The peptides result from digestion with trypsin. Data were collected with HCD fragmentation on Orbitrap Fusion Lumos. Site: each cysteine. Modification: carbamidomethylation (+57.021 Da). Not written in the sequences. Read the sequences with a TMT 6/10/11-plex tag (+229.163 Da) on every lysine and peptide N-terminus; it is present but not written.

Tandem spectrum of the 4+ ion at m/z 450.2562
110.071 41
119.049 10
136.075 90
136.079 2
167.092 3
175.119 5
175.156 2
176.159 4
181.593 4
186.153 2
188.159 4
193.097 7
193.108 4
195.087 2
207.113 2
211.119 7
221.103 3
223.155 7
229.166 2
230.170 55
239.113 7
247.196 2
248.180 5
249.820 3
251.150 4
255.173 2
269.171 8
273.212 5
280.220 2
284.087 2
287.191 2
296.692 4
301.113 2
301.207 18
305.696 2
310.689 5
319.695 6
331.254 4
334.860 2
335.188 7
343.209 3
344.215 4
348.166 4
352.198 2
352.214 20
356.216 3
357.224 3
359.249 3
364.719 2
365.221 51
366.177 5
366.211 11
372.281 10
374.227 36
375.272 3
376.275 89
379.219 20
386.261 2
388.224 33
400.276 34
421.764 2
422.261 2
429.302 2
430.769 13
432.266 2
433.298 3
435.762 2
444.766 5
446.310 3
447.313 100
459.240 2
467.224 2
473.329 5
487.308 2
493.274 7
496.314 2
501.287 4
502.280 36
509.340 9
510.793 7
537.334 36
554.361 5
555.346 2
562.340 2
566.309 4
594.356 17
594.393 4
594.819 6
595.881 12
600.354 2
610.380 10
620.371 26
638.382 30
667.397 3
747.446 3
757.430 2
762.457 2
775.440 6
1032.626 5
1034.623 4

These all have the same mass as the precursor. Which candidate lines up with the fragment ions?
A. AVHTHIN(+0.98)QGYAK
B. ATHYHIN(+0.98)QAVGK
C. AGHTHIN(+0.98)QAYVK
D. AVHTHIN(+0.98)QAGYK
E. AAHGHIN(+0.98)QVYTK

Option: A; peptide: AVHTHIN(+0.98)QGYAK. The b and y ion matches total 17 for A, 4 for B, 2 for C, 14 for D and 3 for E.

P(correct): 98%
Assigned peaks: imm(H) = 110.071, imm(Y) = 136.075, internal HT-CO = 211.119, internal HT-H2O = 221.103, internal HI-CO = 223.155, intact tag = 230.170, internal HT = 239.113, internal HI = 251.150, b3++ = 269.171, a1+ = 273.212, internal N(+0.98)QG = 301.113, b1+ = 301.207, b4-H2O++ = 310.689, b4++ = 319.695, b7+++ = 335.188, internal THI = 352.198, y1-NH3+ = 359.249, internal HIN(+0.98) = 366.177, a2+ = 372.281, y1+ = 376.275, b5-H2O++ = 379.219, b5++ = 388.224, b2+ = 400.276, y2-H2O+ = 429.302, b6-H2O++ = 435.762, b6++ = 444.766, y2+ = 447.313, internal THIN(+0.98) = 467.224, b7-H2O++ = 493.274, b7++ = 502.280, a3+ = 509.340, b3+ = 537.334, b8++ = 566.309, b9++ = 594.819, y3+ = 610.380, b4-H2O+ = 620.371, b4+ = 638.382, y4+ = 667.397, a5+ = 747.446, b5-H2O+ = 757.430, b5+ = 775.440